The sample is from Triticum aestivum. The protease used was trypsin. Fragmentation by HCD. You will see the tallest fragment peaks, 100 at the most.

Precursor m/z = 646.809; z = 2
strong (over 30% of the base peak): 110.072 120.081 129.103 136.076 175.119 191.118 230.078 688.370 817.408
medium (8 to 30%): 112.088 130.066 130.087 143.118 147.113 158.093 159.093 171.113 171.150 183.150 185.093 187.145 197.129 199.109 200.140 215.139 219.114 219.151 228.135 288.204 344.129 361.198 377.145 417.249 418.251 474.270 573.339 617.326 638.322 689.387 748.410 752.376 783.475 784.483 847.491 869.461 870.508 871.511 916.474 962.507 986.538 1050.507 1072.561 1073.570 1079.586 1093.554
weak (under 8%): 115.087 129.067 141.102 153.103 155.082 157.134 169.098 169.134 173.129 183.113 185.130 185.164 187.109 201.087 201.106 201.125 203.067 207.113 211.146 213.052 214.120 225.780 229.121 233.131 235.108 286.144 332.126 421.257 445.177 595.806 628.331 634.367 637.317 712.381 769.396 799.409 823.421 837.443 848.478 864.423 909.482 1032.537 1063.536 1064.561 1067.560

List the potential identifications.
DNFVEAAELER - confident, 99%

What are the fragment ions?
112.088 immonium R-NH3, 120.081 immonium F, 158.093 y1-NH3, 175.119 y1, 213.052 b2-NH3, 230.078 b2, 377.145 b3, 417.249 y3, 617.326 y5, 688.370 y6, 817.408 y7, 916.474 y8, 1063.536 y9
Probably co-isolated: AFSDSPIVGEIR [z=2] - 219.114 b2, 288.204 y2, 474.270 y4, 573.339 y5, 783.475 y7, 870.508 y8, 1072.561 y10